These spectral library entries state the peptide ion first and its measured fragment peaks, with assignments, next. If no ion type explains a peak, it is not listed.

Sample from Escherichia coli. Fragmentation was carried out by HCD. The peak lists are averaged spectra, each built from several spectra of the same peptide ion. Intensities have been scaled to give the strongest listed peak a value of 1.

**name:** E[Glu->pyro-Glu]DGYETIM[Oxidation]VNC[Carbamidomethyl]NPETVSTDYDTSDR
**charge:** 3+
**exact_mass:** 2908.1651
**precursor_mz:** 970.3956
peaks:
227.104 = 0.12 = internal PE
310.142 = 0.21 = internal PET-H2O
328.152 = 0.12 = internal PET
389.126 = 0.06 = internal NC[Carbamidomethyl]N
419.158 = 0.12 = a4
447.153 = 0.06 = b4
478.228 = 0.23 = y4
593.256 = 0.11 = y5
659.233 = 0.11 = b6-H2O
677.245 = 0.14 = b6
756.320 = 0.32 = y6
772.316 = 0.06 = b7-H2O
790.329 = 0.17 = b7
871.346 = 0.20 = y7
972.398 = 0.29 = y8
1059.429 = 1.00 = y9
1158.501 = 0.29 = y10
1241.539 = 0.04 = y11-H2O
1259.548 = 0.32 = y11
1388.597 = 0.06 = y12
1467.626 = 0.10 = y13-H2O
1485.637 = 0.29 = y13
Estimated confidence: 99%